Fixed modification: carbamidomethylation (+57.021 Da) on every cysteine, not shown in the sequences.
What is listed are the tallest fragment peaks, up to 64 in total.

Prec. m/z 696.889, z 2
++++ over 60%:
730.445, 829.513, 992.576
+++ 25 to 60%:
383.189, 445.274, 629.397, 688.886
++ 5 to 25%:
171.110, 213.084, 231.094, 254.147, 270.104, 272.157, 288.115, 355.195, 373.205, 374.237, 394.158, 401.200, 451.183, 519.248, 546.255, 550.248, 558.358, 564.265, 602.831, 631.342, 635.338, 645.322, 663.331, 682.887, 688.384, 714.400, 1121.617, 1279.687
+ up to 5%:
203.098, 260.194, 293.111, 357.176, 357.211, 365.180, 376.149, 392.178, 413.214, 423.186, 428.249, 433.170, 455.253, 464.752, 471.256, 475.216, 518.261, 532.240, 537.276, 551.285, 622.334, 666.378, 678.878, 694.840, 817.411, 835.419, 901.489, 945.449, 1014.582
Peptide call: LGTEYVTAIANLK
Estimated confidence: high
Mods: none; Calculated mass: 1391.7660 Da; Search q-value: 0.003; Measured neutral mass: 1391.763 Da; Cleavage: one end was not made by the enzyme; Order not fixed by the main ion series: L12-K13
Fragment assignments: 260.19 -> y2, 374.24 -> y3, 445.27 -> y4, 558.36 -> y5, 629.40 -> y6, 730.45 -> y7, 829.51 -> y8, 992.58 -> y9, 1121.62 -> y10, 1279.69 -> y12, 171.11 -> b2, 272.16 -> b3, 401.20 -> b4, 564.27 -> b5, 663.33 -> b6, 835.42 -> b8, 357.21 -> y3-17, 428.25 -> y4-17, 602.83 -> y11-18^2+, 631.34 -> y12-18^2+, 254.15 -> b3-18, 383.19 -> b4-18, 546.26 -> b5-18, 645.32 -> b6-18, 817.41 -> b8-18, 373.21 -> a4, 635.34 -> a6, 688.38 -> p-17^2+, 293.11 -> int(EY), 376.15 -> int(TEY-18), 392.18 -> int(EYV), 394.16 -> int(TEY), 451.18 -> int(GTEY)

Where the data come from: The digesting enzyme was trypsin. Spectra were acquired on impact II.